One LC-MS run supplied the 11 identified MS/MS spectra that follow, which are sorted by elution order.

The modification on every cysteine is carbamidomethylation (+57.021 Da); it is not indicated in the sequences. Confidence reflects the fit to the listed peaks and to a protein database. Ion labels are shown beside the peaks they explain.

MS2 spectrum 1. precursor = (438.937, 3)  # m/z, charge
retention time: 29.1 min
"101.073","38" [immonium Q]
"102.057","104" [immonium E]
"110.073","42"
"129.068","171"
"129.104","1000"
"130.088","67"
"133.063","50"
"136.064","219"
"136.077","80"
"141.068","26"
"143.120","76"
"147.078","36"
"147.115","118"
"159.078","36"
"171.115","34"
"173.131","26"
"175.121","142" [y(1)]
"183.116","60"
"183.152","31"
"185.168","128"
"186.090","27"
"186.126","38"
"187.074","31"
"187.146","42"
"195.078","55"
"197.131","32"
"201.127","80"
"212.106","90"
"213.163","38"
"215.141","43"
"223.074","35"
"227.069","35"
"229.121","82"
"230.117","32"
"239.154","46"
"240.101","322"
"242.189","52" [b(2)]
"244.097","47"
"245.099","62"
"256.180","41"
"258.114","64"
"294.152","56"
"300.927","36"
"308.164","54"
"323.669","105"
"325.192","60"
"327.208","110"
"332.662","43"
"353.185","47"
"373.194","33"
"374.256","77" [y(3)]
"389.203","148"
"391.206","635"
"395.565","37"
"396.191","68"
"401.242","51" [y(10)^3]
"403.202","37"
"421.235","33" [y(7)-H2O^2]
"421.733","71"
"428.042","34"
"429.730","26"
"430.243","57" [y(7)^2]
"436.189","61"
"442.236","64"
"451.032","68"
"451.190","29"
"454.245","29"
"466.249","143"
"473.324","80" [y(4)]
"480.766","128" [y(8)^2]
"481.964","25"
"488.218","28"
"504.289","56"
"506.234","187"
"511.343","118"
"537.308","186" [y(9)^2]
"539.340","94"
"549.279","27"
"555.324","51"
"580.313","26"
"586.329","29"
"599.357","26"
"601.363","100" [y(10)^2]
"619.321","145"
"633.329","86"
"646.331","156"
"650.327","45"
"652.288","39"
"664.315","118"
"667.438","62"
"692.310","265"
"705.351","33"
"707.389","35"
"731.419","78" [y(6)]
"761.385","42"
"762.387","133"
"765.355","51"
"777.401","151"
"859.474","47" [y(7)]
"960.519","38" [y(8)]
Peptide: LKLTQEEVAKR (fairly confident)
Mods: none | Share of listed intensity explained: 14% | Bonds covered: 8 of 10

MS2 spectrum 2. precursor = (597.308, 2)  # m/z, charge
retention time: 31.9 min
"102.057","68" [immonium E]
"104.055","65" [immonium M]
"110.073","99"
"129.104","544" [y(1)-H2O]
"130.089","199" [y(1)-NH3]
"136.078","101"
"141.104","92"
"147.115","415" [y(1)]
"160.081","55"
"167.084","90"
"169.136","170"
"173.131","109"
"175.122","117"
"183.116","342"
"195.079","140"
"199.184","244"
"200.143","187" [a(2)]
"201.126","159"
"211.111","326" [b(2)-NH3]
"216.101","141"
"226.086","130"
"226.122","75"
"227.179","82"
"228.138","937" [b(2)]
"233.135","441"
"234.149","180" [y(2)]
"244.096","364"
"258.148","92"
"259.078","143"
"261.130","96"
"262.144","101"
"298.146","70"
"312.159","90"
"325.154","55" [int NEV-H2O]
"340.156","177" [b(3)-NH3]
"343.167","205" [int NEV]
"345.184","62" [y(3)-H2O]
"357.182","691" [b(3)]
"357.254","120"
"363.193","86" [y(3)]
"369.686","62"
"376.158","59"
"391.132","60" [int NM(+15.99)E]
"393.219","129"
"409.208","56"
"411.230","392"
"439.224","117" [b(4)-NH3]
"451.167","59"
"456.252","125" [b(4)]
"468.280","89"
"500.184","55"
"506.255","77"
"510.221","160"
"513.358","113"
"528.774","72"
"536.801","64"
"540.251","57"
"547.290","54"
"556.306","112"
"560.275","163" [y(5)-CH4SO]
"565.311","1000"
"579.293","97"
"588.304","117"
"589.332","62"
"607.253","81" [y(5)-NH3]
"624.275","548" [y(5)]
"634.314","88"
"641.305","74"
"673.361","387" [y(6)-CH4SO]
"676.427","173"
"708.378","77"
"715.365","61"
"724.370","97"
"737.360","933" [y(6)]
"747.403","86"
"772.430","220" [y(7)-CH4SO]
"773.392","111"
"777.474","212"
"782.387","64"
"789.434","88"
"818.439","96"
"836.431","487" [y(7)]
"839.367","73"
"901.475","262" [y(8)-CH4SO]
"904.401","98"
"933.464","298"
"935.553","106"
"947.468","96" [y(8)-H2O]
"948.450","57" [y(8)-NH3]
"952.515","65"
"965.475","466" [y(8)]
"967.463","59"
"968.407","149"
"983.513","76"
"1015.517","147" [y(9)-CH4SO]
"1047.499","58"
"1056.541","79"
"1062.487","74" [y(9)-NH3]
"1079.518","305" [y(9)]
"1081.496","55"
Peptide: INEVLNM(+15.99)ESK at M+1 (fairly confident)
Mods: oxidation on M7 | Share of listed intensity explained: 50% | Bonds covered: 8 of 9

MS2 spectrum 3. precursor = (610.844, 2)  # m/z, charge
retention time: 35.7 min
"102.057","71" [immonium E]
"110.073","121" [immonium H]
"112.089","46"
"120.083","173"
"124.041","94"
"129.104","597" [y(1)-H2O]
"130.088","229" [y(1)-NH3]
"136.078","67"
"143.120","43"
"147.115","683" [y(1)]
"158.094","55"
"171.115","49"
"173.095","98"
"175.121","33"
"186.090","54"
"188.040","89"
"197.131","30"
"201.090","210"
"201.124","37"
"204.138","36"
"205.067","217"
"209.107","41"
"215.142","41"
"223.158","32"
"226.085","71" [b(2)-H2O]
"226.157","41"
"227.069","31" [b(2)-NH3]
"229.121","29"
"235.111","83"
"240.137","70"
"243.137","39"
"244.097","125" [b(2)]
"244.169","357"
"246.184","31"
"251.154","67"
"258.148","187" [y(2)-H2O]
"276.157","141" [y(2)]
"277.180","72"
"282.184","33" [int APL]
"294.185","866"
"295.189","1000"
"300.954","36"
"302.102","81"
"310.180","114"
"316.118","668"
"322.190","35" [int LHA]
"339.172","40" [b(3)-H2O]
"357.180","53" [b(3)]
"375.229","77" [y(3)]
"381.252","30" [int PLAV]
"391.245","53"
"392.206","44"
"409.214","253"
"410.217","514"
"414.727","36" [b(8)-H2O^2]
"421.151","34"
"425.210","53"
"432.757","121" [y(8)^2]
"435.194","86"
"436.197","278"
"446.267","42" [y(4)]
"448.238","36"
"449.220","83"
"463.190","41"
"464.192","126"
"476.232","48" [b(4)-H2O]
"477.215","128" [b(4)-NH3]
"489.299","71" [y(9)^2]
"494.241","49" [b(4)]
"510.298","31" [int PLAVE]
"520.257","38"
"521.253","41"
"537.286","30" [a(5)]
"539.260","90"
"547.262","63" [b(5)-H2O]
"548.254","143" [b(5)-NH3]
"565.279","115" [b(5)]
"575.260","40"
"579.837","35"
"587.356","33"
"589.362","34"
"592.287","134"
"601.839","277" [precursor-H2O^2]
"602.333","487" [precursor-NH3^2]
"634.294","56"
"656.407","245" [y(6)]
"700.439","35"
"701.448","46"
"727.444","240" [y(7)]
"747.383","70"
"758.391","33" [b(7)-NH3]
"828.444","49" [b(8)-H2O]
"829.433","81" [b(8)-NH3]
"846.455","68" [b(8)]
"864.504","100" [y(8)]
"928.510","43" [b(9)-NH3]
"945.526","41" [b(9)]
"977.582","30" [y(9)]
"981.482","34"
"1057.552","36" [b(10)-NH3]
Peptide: QDLHAPLAVEK (confident)
Mods: none | Share of listed intensity explained: 41% | Bonds covered: 8 of 10 | Organism: Carnobacterium divergens

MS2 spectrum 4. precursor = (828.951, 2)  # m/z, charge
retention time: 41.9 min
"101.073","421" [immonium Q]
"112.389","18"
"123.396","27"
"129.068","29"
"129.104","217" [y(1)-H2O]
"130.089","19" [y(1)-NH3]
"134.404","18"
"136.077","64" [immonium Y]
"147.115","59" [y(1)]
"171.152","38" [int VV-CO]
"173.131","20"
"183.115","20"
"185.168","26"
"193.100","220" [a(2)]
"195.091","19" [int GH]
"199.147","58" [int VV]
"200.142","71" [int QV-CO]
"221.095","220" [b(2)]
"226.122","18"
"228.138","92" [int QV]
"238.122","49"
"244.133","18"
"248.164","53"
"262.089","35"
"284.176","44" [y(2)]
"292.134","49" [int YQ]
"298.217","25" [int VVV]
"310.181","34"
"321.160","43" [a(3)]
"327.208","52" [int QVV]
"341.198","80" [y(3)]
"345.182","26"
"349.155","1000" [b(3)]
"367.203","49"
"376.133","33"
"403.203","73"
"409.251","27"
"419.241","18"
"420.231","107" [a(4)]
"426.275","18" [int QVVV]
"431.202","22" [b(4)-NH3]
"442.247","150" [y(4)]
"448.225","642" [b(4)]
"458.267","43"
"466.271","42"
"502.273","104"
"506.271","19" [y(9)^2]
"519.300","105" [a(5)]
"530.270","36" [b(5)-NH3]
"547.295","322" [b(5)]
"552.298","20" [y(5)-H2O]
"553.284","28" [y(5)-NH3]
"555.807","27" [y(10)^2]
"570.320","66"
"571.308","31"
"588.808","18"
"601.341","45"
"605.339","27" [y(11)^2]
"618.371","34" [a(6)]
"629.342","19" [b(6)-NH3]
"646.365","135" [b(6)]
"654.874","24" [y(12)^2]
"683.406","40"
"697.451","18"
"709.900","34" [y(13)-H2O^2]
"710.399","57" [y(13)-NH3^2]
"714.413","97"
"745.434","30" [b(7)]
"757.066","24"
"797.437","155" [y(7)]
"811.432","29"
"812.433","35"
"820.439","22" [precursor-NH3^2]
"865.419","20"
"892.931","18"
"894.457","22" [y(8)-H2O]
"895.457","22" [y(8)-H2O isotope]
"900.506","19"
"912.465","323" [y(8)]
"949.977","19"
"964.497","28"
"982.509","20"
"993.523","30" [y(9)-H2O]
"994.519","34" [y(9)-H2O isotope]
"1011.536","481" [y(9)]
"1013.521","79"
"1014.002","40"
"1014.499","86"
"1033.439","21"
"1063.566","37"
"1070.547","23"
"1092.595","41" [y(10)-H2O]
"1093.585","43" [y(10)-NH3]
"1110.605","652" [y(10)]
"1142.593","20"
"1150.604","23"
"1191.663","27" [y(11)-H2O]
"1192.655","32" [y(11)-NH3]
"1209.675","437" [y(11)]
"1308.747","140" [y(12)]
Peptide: GYQVVVVDNLQTGHK (confident)
Mods: none | Share of listed intensity explained: 81% | Bonds covered: 11 of 14 | Organism: Carnobacterium divergens

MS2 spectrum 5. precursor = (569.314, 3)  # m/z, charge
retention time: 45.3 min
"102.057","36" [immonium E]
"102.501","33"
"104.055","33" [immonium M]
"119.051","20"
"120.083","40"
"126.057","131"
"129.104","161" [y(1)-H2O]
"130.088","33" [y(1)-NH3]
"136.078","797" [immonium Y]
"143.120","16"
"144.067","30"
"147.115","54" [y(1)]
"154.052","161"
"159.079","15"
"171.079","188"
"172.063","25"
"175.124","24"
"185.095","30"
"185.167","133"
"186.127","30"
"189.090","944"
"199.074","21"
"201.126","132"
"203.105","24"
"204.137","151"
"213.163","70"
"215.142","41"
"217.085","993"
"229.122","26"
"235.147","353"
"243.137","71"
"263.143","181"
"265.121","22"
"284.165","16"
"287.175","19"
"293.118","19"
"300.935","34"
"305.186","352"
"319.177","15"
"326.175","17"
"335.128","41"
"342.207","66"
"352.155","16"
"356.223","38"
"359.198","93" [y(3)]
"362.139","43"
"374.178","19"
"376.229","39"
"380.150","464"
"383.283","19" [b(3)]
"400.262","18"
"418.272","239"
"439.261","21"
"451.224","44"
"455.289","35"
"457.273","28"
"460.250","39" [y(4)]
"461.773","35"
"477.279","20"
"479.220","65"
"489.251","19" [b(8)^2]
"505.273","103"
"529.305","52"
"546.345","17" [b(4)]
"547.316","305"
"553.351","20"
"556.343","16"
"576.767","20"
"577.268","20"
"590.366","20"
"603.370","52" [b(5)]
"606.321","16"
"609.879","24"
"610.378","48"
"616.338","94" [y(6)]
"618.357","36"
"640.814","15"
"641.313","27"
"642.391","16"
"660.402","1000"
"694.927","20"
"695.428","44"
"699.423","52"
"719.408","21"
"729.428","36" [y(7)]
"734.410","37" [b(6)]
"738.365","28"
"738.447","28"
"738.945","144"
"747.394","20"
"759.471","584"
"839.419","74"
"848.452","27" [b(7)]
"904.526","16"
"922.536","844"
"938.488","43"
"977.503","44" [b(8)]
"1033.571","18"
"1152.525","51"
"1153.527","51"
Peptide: RILYGMNELGVTPDK (fairly confident)
Mods: none | Share of listed intensity explained: 14% | Bonds covered: 10 of 14
Further peaks fit a co-eluting peptide: SEYVLEITGK/2 at m/z 569.81, with y(2) 204.137, b(2) 217.085, y(3) 305.186, b(3) 380.150, y(4) 418.272, b(4) 479.220, y(5) 547.316, y(6) 660.402, y(7) 759.471, y(8) 922.536

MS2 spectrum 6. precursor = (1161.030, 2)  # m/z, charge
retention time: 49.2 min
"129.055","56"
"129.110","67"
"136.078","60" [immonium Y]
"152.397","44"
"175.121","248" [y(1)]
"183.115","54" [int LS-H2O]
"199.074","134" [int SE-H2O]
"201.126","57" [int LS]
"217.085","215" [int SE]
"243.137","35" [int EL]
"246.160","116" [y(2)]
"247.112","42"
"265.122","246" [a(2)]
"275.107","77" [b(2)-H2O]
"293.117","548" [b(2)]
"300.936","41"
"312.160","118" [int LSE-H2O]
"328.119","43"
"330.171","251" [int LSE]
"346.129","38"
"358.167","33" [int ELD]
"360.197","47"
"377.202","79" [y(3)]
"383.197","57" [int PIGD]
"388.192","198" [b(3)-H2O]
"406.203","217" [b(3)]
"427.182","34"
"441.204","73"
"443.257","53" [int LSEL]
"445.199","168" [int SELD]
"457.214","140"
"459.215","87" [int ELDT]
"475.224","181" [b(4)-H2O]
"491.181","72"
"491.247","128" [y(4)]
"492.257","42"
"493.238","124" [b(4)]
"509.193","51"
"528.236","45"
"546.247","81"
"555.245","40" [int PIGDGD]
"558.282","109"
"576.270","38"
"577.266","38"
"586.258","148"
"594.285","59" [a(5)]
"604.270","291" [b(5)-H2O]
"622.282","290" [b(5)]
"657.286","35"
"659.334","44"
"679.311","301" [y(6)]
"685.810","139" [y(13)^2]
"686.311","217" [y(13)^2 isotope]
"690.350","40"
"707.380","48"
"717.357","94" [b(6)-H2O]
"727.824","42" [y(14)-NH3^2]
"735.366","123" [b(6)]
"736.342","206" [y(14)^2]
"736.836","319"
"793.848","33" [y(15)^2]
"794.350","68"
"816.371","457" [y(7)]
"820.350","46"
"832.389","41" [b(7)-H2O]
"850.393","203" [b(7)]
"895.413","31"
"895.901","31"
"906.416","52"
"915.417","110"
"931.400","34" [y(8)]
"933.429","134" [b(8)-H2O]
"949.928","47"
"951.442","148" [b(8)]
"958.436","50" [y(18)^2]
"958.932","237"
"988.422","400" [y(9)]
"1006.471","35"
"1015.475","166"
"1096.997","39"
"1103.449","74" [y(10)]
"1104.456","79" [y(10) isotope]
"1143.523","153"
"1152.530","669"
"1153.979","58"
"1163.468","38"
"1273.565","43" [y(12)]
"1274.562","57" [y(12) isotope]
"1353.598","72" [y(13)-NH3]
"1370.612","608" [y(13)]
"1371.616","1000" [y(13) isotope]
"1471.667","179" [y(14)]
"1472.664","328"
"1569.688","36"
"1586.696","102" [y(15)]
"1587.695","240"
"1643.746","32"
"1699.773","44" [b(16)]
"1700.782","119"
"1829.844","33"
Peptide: EYLSELDTPIGDGDHGMNMAR (confident)
Mods: none | Share of listed intensity explained: 68% | Bonds covered: 18 of 20 | Organism: Carnobacterium divergens

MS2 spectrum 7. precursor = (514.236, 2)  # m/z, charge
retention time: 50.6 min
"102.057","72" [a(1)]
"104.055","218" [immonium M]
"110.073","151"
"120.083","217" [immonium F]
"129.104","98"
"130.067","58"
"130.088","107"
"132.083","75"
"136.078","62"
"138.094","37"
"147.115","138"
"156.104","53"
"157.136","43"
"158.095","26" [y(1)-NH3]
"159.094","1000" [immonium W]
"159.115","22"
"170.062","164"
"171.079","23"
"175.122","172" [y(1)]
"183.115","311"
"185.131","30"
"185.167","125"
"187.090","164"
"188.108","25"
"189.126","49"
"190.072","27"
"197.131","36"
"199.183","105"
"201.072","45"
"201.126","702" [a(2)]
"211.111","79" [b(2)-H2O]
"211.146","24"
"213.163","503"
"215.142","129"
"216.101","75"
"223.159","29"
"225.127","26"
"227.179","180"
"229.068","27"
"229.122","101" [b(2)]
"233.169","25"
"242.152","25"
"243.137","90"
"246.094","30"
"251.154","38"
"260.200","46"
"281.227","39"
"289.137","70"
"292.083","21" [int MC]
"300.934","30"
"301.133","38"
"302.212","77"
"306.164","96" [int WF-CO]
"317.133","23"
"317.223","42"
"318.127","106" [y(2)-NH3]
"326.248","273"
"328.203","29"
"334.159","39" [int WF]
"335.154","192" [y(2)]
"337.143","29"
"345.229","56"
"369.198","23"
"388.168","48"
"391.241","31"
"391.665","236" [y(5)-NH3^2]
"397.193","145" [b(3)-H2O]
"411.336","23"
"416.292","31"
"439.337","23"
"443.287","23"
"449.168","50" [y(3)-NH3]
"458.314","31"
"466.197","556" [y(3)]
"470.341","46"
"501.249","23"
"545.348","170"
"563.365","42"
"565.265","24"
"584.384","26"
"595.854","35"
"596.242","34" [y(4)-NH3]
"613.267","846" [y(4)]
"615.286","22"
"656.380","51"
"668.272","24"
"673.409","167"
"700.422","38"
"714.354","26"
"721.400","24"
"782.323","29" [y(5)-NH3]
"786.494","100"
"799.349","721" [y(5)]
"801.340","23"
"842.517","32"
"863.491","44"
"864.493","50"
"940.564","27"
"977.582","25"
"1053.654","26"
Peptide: EVWFMCR (confident)
Mods: only the fixed ones | Share of listed intensity explained: 52% | Bonds covered: 5 of 6
Further peaks fit a co-eluting peptide: MNTNTLYHFVGIK/3 at m/z 513.27, with y(1) 147.115, b(2) 246.094, y(2) 260.200, y(3) 317.223, y(4) 416.292, y(5) 563.365, y(6) 700.422, y(7) 863.491

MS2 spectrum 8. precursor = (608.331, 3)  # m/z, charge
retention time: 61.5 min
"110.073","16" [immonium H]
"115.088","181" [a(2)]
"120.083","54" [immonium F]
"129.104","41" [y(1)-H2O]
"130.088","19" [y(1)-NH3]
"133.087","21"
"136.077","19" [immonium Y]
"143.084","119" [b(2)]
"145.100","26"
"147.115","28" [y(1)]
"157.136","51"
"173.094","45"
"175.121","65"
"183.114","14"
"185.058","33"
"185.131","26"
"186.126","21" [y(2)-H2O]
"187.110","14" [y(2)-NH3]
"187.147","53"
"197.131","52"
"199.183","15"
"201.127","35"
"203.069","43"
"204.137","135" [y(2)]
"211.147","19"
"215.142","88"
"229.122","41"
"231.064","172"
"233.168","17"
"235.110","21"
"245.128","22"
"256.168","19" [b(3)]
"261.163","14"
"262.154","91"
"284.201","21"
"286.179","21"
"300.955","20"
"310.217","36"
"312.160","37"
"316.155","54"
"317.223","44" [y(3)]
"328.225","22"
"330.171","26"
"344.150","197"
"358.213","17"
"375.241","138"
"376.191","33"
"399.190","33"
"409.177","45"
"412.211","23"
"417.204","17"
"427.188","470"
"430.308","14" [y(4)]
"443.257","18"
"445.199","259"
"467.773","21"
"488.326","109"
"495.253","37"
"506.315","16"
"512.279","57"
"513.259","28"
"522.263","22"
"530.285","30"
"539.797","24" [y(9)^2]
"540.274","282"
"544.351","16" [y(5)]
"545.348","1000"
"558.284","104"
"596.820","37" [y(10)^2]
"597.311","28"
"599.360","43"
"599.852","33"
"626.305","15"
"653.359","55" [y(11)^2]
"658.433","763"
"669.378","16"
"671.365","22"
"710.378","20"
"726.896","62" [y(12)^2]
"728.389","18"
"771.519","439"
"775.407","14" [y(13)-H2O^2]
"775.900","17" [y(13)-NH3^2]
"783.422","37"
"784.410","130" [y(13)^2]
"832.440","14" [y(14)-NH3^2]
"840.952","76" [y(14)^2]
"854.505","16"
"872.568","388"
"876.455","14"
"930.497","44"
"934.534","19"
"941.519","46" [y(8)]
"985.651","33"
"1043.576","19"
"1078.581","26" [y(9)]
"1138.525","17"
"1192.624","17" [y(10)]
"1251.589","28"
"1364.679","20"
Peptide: AALDFLNHSFYNLIGK (confident)
Mods: none | Share of listed intensity explained: 17% | Bonds covered: 12 of 15 | Organism: Carnobacterium divergens
Further peaks fit a co-eluting peptide: DDLTLIGIISR/2 at m/z 608.36, with y(1) 175.121, b(2) 231.064, y(2) 262.154, b(3) 344.150, y(3) 375.241, b(4) 445.199, y(4) 488.326, y(5) 545.348, b(5) 558.284, y(6) 658.433, b(7) 728.389, y(7) 771.519, y(8) 872.568, y(9) 985.651

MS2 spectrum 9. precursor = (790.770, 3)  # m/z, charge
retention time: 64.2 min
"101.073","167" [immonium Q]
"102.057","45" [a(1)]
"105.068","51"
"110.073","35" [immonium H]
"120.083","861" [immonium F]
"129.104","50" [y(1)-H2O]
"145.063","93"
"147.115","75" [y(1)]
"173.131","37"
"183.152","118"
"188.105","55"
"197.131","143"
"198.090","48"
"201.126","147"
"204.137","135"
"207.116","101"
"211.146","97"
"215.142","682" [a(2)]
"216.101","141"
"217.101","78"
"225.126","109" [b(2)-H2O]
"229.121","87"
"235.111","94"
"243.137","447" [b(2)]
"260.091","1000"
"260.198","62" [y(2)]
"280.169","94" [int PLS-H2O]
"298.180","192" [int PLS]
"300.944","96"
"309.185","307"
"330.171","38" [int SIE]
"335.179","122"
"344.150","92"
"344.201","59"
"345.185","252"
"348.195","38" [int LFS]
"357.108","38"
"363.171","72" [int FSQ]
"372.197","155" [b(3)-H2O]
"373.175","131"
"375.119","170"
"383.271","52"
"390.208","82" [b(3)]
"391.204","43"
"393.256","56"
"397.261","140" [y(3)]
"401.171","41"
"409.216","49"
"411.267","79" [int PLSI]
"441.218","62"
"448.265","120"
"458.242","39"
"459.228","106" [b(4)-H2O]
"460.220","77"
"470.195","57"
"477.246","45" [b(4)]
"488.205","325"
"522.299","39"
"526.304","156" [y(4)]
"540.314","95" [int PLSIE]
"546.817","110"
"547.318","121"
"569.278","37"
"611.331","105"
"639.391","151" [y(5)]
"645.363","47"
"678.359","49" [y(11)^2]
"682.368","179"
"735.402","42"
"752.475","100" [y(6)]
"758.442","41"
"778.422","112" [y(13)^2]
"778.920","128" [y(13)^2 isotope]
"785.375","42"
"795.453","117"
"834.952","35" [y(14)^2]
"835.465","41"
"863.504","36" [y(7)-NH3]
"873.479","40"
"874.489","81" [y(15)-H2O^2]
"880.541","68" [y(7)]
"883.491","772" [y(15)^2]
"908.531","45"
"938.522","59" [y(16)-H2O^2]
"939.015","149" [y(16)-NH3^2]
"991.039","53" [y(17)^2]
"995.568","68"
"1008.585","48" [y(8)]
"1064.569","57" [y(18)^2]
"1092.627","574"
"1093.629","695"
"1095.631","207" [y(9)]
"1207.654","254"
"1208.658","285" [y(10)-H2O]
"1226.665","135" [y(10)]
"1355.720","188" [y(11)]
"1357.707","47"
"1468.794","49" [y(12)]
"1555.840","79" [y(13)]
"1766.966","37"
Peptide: ELFSQPLSIEMSQQILEHLK (fairly confident)
Mods: none | Share of listed intensity explained: 48% | Bonds covered: 18 of 19 | Organism: Carnobacterium divergens
Further peaks fit a co-eluting peptide: SGDIDPSLIAYLMGK/2 at m/z 790.41, with b(2) 145.063, y(2) 204.137, b(3) 260.091, y(3) 335.179, b(4) 373.175, y(4) 448.265, b(5) 488.205, y(5) 611.331, y(6) 682.368, b(8) 785.375, y(7) 795.453, y(9) 995.568, y(10) 1092.627, y(11) 1207.654

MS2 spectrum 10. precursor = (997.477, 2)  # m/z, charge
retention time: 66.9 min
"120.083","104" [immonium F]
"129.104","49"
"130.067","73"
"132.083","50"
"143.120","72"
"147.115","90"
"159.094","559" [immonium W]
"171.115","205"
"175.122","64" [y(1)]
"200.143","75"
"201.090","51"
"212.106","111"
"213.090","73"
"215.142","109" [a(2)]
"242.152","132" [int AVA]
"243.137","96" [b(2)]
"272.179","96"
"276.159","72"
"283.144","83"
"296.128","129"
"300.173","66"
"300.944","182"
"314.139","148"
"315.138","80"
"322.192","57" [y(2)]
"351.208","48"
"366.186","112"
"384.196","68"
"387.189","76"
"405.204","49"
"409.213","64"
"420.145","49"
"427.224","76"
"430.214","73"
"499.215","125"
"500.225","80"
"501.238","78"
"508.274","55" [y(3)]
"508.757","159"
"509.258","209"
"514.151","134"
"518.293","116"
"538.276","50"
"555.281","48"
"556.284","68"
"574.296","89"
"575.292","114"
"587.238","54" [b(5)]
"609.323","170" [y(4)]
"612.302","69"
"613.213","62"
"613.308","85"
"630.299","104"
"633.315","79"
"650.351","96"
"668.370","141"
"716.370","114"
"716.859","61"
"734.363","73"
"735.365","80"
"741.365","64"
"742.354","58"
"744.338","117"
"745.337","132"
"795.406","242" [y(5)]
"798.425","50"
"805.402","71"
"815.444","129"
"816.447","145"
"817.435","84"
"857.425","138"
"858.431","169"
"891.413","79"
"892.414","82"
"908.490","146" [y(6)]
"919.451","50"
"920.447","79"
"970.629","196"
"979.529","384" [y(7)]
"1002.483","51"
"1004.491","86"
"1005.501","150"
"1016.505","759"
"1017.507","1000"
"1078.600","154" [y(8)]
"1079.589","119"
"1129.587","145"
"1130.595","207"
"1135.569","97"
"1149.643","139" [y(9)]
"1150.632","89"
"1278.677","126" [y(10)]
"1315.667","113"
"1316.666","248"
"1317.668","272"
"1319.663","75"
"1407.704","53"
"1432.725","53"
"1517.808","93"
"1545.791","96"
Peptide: LEDNDEEAVALWTWFR (fairly confident)
Mods: none | Share of listed intensity explained: 21% | Bonds covered: 12 of 15 | Organism: Carnobacterium divergens

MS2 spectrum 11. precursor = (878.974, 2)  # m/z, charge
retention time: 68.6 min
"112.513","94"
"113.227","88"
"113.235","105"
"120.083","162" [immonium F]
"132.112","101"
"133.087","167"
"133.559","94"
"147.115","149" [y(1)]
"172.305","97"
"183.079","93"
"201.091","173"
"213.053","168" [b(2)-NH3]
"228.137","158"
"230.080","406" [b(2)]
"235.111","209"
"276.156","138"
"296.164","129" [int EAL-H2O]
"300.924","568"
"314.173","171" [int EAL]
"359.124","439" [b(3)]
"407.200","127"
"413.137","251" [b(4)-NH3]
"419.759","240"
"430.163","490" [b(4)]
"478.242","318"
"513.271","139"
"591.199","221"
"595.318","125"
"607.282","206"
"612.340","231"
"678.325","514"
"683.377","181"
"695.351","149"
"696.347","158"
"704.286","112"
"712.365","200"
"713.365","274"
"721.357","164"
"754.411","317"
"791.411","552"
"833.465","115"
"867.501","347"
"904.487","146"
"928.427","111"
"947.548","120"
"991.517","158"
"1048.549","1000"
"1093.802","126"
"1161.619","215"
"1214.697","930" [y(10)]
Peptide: DNEALPAVLIYYTFK (fairly confident)
Mods: none | Share of listed intensity explained: 28% | Bonds covered: 5 of 14

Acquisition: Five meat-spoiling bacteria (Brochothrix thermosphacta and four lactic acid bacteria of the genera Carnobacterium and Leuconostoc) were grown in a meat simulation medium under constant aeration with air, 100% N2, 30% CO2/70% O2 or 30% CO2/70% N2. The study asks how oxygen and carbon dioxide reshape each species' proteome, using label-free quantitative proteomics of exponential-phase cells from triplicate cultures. Proteins were cut into peptides with trypsin. These are HCD spectra acquired on Q Exactive HF-X.